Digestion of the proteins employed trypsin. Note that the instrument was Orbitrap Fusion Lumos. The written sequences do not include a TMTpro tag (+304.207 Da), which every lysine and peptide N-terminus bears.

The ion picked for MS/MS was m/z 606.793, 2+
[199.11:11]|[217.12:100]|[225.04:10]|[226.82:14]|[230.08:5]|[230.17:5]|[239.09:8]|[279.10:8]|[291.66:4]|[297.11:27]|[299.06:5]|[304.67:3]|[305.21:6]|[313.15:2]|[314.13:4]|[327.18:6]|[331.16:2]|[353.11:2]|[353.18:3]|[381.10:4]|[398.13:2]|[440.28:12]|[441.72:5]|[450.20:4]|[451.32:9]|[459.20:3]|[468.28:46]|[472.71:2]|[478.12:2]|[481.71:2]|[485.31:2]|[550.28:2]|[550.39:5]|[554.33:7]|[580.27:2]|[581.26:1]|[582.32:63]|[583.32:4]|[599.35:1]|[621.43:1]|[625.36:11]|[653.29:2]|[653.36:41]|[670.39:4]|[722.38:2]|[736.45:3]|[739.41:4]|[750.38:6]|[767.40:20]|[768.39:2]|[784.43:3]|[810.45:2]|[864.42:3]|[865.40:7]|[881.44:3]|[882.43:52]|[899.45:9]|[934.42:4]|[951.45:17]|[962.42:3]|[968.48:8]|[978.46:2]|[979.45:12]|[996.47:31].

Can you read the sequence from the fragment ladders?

Precursor: m/z 606.793; charge: 2+; neutral mass: 1211.571 Da.

Here is the b series, read from the N-terminus and starting from a proton (1.007):
b1 468.28: +467.27 = Y with the terminal +304.21
b2 582.32: +114.04 = N
b3 653.36: +71.04 = A
b4 767.40: +114.04 = N
b5 882.43: +115.03 = D
b6 996.47: +114.04 = N
Subtract the last b ion from the whole peptide (MH+, less water): 198.10 = a gap consistent with P + T

What the steps support is YNANDN<198.10>; they leave the rest open.

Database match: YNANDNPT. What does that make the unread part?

The gap of 198.10 is PT, calculated 198.100.
Peptide mass: 1211.574 Da (calculated).

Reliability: 0.99
Ion assignments:
  199.11 y(2)-H2O
  217.12 y(2)
  230.08 internal ND
  305.21 intact tag
  313.15 y(3)-H2O
  314.13 y(3)-NH3
  331.16 y(3)
  440.28 a(1)
  468.28 b(1)
  554.33 a(2)
  582.32 b(2)
  625.36 a(3)
  653.36 b(3)
  739.41 a(4)
  750.38 b(4)-NH3
  767.40 b(4)
  864.42 b(5)-H2O
  865.40 b(5)-NH3
  882.43 b(5)
  968.48 a(6)
  978.46 b(6)-H2O
  979.45 b(6)-NH3
  996.47 b(6)